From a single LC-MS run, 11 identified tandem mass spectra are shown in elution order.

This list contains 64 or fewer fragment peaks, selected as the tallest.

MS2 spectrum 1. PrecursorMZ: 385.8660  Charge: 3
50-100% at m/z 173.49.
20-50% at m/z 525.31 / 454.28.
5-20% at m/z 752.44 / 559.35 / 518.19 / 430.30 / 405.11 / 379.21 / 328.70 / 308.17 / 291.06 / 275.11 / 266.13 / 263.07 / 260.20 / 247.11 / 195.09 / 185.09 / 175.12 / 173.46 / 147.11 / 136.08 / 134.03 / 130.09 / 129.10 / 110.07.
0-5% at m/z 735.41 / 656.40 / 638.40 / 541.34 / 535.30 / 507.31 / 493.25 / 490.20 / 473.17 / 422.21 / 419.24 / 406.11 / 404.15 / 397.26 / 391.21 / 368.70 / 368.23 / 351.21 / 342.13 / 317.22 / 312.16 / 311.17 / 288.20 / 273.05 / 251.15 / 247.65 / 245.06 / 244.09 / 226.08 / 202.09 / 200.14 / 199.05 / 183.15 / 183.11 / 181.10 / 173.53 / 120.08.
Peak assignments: 525.31 [y5], 454.28 [y4], 247.11 [a2], 266.13 [internal AGH], 405.11 [internal C(+58.01)EN], 275.11 [b2], 379.21 [internal IAGH], 147.11 [y1], 129.10 [y1-H2O], 518.19 [b4], 752.44 [y7], 260.20 [y2], 308.17 [internal GHL], 110.07 [immonium H], 130.09 [y1-NH3], 638.40 [y6], 397.26 [y3], 490.20 [a4], 404.15 [b3], 735.41 [y7-NH3]
Peptide matches: {"LC(+58.01)ENIAGHLK": "99%"}
Elemental formula: C49H82N14O16S; Error: +0.7 ppm; Measured neutral mass: 1154.576 Da

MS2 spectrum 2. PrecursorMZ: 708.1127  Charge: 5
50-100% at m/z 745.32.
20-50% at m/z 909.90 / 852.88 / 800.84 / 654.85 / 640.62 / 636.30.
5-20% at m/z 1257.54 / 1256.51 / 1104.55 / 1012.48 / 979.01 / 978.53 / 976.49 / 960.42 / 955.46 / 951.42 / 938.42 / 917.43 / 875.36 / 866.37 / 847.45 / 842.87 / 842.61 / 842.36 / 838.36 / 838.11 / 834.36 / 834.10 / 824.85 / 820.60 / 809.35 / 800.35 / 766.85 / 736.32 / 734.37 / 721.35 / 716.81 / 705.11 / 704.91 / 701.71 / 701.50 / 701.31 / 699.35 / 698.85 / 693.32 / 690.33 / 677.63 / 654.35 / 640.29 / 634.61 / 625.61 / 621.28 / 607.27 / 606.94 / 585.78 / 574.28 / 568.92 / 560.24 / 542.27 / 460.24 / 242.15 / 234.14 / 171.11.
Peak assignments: 745.32 [y14^2+], 909.90 [b17^2+], 640.62 [b18^3+], 636.30 [y12^2+], 800.84 [y15-NH3^2+], 852.88 [b16^2+], 951.42 [b18-H2O^2+], 234.14 [y2], 1012.48 [y9], 809.35 [y15^2+], 716.81 [y13^2+], 585.78 [y11^2+], 542.27 [y10^2+], 460.24 [y4], 960.42 [b18^2+], 800.35 [y15-H2O^2+], 693.32 [b13^2+], 171.11 [b2], 766.85 [b14^2+], 955.46 [y8], 607.27 [b17^3+ isotope], 574.28 [y5], 866.37 [b9-H2O], 842.36 [b24^3+], 736.32 [y14-H2O^2+], 721.35 [y6], 606.94 [b17^3+], 242.15 [b3], 568.92 [b16^3+]
Peptide matches: {"GLAEGDHGFHVHQFGDNTQGC(+58.01)TSAGPHFNPESK": "99%"}
Elemental formula: C151H214N46O52S; Error: +1.0 ppm; Organism: Sus scrofa; Measured neutral mass: 3535.527 Da

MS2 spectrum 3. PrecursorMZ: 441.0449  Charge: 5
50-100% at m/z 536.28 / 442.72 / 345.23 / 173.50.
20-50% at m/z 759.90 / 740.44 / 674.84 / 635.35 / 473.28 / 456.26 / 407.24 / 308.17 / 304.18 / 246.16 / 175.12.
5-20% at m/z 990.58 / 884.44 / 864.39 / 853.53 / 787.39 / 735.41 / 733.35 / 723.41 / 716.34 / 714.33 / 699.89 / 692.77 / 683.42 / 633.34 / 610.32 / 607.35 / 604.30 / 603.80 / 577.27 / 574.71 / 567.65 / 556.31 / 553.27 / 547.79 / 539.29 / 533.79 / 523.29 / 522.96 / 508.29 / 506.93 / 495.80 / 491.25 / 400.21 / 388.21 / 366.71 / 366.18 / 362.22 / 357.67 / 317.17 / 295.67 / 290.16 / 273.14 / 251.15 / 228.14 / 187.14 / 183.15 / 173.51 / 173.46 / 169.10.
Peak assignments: 345.23 [y3], 536.28 [b5], 635.35 [b6], 473.28 [y4], 246.16 [y2], 740.44 [y7], 308.17 [b3], 456.26 [y4-NH3], 759.90 [b15^2+], 175.12 [y1], 674.84 [b13^2+], 407.24 [b4], 853.53 [y8], 699.89 [y13^2+], 523.29 [y15^3+ isotope], 506.93 [b15^3+], 735.41 [y14^2+], 388.21 [internal HHL], 577.27 [internal PAAEAH], 366.71 [b7^2+], 522.96 [y15^3+], 990.58 [y9], 169.10 [internal PA], 290.16 [b3-H2O], 508.29 [a5], 495.80 [y9^2+], 683.42 [y6], 366.18 [internal HVE], 539.29 [b16^3+], 251.15 [internal IH]
Peptide matches: {"GIHVEVPAAEAHHLGPLQVAR": "99%"}
Elemental formula: C98H157N31O27; Error: +0.7 ppm; Measured neutral mass: 2200.188 Da

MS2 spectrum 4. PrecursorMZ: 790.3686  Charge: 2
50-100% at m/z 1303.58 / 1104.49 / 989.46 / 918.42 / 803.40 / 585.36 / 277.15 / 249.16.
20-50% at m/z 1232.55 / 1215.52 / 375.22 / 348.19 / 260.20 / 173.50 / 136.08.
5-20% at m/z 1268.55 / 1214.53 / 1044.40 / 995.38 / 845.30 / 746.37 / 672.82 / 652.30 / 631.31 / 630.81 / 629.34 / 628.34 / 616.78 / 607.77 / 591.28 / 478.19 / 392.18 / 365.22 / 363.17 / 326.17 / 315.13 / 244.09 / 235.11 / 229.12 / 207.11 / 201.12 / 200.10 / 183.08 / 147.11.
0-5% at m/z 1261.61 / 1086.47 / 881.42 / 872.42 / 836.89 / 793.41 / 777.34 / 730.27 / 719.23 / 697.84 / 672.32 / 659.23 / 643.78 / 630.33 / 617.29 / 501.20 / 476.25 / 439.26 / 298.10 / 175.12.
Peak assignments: 1104.49 [y10], 249.16 [a2], 1303.58 [y12], 277.15 [b2], 585.36 [y5], 803.40 [y7], 989.46 [y9], 918.42 [y8], 136.08 [immonium Y], 1215.52 [y11-NH3], 1232.55 [y11], 348.19 [b3], 260.20 [y2], 375.22 [y3], 315.13 [internal AQD], 201.12 [internal ID-CO], 200.10 [internal AQ], 607.77 [y11-H2O^2+], 326.17 [internal PID], 147.11 [y1], 746.37 [y6], 616.78 [y11^2+], 591.28 [b5], 235.11 [internal YA], 1214.53 [y11-H2O], 207.11 [internal YA-CO], 363.17 [internal YAQ], 229.12 [internal ID], 244.09 [internal QD], 478.19 [internal YAQD], 995.38 [b9], 652.30 [y12^2+], 476.25 [b4], 1086.47 [y10-H2O], 643.78 [y12-NH3^2+], 777.34 [b7], 439.26 [internal PIDI]
Peptide matches: {"LYAQDADGC(+58.01)PIDIK": "99%"}
Elemental formula: C68H106N16O25S; Error: -0.6 ppm; Measured neutral mass: 1578.723 Da

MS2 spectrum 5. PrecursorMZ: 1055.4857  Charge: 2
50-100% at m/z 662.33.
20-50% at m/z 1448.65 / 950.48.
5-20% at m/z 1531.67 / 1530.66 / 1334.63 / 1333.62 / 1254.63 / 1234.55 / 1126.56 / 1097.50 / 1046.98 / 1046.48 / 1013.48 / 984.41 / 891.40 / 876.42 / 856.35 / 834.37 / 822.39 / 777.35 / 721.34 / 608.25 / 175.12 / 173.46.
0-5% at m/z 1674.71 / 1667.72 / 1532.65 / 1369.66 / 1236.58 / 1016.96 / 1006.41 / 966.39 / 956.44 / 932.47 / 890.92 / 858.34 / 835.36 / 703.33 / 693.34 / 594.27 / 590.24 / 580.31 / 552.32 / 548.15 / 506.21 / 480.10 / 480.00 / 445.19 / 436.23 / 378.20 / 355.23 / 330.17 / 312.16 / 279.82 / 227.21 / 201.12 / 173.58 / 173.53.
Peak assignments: 662.33 [y5], 1448.65 [b12], 777.35 [y6], 1013.48 [y8], 1046.98 [prec-NH3^2+], 834.37 [y13^2+], 1097.50 [b9], 1334.63 [b11 isotope], 1333.62 [b11], 1531.67 [y12 isotope], 1234.55 [b10], 856.35 [b7], 1530.66 [y12], 1254.63 [y10], 984.41 [b8], 876.42 [y7], 1046.48 [prec-H2O^2+], 1126.56 [y9], 175.12 [y1], 890.92 [y14^2+], 580.31 [b5], 1369.66 [y11], 436.23 [y3], 552.32 [a5], 312.16 [b3-H2O], 1667.72 [y13], 330.17 [b3], 966.39 [b8-H2O], 1674.71 [b14], 201.12 [b2]
Peptide matches: {"LSELHC(+58.01)DQLHVDPENFR": "99%"}
Elemental formula: C90H136N26O31S; Error: -0.8 ppm; Measured neutral mass: 2108.957 Da

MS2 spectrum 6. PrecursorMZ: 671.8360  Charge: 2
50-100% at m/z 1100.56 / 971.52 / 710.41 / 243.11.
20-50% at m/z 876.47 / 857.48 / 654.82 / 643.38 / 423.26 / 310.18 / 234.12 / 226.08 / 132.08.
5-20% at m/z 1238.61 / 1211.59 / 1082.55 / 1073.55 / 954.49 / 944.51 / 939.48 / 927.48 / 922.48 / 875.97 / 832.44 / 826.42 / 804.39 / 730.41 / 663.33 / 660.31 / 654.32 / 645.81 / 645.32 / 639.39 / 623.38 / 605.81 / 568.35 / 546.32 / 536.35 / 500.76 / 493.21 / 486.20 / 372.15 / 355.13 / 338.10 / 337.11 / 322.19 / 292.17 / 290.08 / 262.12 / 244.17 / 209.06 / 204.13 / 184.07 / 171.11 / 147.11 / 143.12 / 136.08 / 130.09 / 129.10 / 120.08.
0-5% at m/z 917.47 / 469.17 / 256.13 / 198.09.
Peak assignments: 1100.56 [y9], 971.52 [y8], 243.11 [b2], 710.41 [y6], 226.08 [b2-NH3], 234.12 [internal NF-CO], 310.18 [y2], 857.48 [y7], 423.26 [y3], 372.15 [b3], 623.38 [y5], 147.11 [y1], 129.10 [y1-H2O], 605.81 [y10-H2O^2+], 120.08 [immonium F], 355.13 [b3-NH3], 262.12 [internal NF], 1082.55 [y9-H2O], 954.49 [y8-NH3], 136.08 [immonium Y], 130.09 [y1-NH3], 536.35 [y4], 663.33 [prec-NH3^2+], 1211.59 [y10-NH3], 292.17 [y2-H2O], 486.20 [b4], 469.17 [b4-NH3]
Peptide matches: {"NQENFSSILYK": "99%"}
Elemental formula: C60H91N15O20; Error: +0.7 ppm; Measured neutral mass: 1341.657 Da

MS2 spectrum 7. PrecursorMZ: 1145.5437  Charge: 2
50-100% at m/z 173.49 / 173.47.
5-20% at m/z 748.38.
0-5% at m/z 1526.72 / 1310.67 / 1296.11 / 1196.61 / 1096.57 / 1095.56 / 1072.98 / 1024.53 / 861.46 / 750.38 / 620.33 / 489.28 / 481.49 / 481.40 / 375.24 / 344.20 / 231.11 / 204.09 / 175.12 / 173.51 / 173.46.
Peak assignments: 748.38 [y6], 1024.53 [y8], 861.46 [y7], 620.33 [y5], 1310.67 [y11], 489.28 [y4], 1096.57 [y9 isotope], 1196.61 [y10], 1095.56 [y9], 344.20 [b3-H2O], 231.11 [b2-H2O], 175.12 [y1], 375.24 [y3]
Peptide matches: {"FTISSDNSQNTAYLQMNSLR": "99%"}
Elemental formula: C96H152N28O35S; Error: +1.4 ppm; Measured neutral mass: 2289.073 Da

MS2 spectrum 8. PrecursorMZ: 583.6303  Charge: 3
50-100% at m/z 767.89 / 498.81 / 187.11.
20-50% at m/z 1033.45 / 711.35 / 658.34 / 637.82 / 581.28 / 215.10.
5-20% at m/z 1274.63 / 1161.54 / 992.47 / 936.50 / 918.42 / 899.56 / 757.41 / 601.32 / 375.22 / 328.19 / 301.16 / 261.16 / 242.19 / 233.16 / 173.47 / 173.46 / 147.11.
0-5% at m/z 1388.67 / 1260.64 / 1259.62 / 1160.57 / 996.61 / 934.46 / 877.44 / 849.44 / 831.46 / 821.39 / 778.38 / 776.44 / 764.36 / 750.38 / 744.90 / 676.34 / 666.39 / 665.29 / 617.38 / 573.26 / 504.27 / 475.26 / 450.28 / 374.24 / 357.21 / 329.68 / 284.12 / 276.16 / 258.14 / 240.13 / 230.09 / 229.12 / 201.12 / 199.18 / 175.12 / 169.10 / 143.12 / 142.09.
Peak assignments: 187.11 [a2], 767.89 [y13^2+], 711.35 [y12^2+], 658.34 [y6], 1033.45 [y9], 215.10 [b2], 581.28 [y10^2+], 637.82 [y11^2+], 1161.54 [y10], 233.16 [internal LF-CO], 601.32 [y5], 261.16 [internal LF], 918.42 [y8], 992.47 [b8], 328.19 [b3], 757.41 [y7], 1274.63 [y11], 375.22 [y3], 301.16 [y5^2+], 147.11 [y1], 242.19 [internal LK], 276.16 [y2], 258.14 [y2-H2O], 201.12 [internal EV-CO], 475.26 [b4], 284.12 [internal GPE], 229.12 [internal EV], 329.68 [y6^2+], 374.24 [internal LFL], 357.21 [y3-H2O], 831.46 [b7]
Peptide matches: {"DVLFLKDC(+58.01)VGPEVEK": "99%"}
Elemental formula: C78H125N17O26S; Error: -0.7 ppm; Measured neutral mass: 1747.869 Da

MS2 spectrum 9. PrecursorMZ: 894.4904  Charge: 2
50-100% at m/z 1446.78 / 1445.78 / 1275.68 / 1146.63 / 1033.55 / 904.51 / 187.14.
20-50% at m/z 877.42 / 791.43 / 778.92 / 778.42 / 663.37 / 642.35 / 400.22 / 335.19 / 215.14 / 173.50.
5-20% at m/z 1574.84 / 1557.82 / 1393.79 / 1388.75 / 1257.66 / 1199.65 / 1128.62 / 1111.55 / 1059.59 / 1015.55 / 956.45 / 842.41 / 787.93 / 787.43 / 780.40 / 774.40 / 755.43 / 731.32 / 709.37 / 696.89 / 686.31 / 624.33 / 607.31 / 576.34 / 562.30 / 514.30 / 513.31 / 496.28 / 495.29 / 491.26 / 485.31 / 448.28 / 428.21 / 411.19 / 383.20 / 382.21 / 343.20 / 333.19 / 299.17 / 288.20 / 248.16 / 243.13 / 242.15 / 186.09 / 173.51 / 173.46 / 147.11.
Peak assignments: 1275.68 [y11], 1033.55 [y9], 1146.63 [y10], 1446.78 [y13 isotope], 1445.78 [y13], 187.14 [a2], 904.51 [y8], 663.37 [y6], 791.43 [y7], 335.19 [y3], 778.92 [y14-H2O^2+ isotope], 778.42 [y14-H2O^2+], 400.22 [b4], 215.14 [b2], 642.35 [b6], 624.33 [b6-H2O], 448.28 [y4], 1388.75 [y12], 513.31 [b5], 299.17 [internal LQG], 787.93 [y14^2+ isotope], 343.20 [b3], 787.43 [y14^2+], 496.28 [b5-NH3], 495.29 [b5-H2O], 186.09 [internal QG], 428.21 [internal QGLE], 1257.66 [y11-H2O], 755.43 [b7], 576.34 [y5], 774.40 [y7-NH3], 243.13 [internal LE], 242.15 [internal LQ], 248.16 [y2], 147.11 [y1], 485.31 [a5], 382.21 [b4-H2O], 1128.62 [y10-H2O], 383.20 [b4-NH3], 1015.55 [y9-H2O]
Peptide matches: {"TLQGLEIELQSQLSTK": "99%"}
Elemental formula: C77H134N20O28; Error: -0.8 ppm; Measured neutral mass: 1786.966 Da

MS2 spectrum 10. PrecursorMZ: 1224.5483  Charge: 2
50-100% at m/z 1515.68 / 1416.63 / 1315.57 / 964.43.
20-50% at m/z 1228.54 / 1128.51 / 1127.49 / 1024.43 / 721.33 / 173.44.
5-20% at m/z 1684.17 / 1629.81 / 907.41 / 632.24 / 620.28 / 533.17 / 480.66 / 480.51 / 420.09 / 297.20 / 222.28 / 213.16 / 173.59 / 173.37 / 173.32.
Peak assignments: 1416.63 [y12], 1515.68 [y13], 964.43 [y8], 1315.57 [y11], 721.33 [y6], 1228.54 [y10], 1127.49 [y9], 1024.43 [y17^2+], 632.24 [internal PC(+58.01)C(+58.01)IV], 533.17 [internal PC(+58.01)C(+58.01)I], 213.16 [b2], 907.41 [y7], 620.28 [y5], 420.09 [internal PC(+58.01)C(+58.01)]
Peptide matches: {"LVTSPC(+58.01)C(+58.01)IVTSTYGWTANMER": "99%"}
Elemental formula: C104H162N26O36S3; Error: +0.5 ppm; Measured neutral mass: 2447.082 Da

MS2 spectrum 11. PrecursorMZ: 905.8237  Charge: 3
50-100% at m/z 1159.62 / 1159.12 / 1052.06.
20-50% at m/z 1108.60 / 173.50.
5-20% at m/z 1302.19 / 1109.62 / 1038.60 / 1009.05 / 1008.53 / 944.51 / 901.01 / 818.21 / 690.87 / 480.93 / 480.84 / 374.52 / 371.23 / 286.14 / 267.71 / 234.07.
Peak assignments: 1159.62 [y20^2+ isotope], 1159.12 [y20^2+], 1052.06 [y18^2+], 1108.60 [y19^2+], 286.14 [b3], 944.51 [y16^2+]
Peptide matches: {"IDGITLSQSLAIIEYLEETRPTPR": "90%"}
Elemental formula: C120H199N31O40; Error: +0.1 ppm; Measured neutral mass: 2714.449 Da

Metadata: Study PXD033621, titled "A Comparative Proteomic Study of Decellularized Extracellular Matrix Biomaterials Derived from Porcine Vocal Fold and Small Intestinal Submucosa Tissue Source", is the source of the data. Origin (species): Sus scrofa. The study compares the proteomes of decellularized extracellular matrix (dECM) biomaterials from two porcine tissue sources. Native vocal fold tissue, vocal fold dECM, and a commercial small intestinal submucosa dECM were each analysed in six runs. Sample conditions: material: vocal fold; treatment: native (not decellularized). Proteolysis was carried out with trypsin. Mass spectrometer used: Orbitrap Fusion.